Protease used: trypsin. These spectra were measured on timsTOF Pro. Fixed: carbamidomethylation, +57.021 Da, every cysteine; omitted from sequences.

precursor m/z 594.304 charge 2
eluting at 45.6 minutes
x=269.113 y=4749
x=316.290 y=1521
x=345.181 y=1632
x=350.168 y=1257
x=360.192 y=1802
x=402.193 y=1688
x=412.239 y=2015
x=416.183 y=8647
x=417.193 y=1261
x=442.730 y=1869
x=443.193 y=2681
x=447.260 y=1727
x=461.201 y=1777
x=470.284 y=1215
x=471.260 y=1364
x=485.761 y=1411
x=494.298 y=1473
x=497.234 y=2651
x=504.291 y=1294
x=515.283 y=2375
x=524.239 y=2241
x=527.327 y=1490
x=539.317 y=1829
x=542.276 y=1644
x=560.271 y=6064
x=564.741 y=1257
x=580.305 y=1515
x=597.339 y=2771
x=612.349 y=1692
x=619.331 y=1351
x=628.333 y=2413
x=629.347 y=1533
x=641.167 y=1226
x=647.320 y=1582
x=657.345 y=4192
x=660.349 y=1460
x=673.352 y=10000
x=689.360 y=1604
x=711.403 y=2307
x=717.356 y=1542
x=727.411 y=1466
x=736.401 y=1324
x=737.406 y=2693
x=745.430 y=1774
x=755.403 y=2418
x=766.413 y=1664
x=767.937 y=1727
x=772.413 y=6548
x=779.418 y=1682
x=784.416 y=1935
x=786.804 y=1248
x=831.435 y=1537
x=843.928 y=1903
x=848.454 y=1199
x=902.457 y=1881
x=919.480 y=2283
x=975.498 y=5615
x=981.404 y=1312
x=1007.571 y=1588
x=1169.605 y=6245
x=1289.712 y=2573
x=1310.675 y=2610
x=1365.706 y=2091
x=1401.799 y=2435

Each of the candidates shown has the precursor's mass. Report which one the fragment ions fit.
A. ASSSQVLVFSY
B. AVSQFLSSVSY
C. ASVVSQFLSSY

Option A: ASSSQVLVFSY.

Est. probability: 98%
Annotation: [(269.113, "y(2)"), (416.183, "y(3)"), (443.193, "b(5)-H2O"), (447.260, "internal-LVFS"), (461.201, "b(5)"), (497.234, "y(4)-H2O"), (560.271, "b(6)"), (628.333, "y(5)"), (673.352, "b(7)"), (727.411, "y(6)"), (755.403, "b(8)-NH3"), (772.413, "b(8)"), (902.457, "b(9)-NH3"), (919.480, "b(9)")]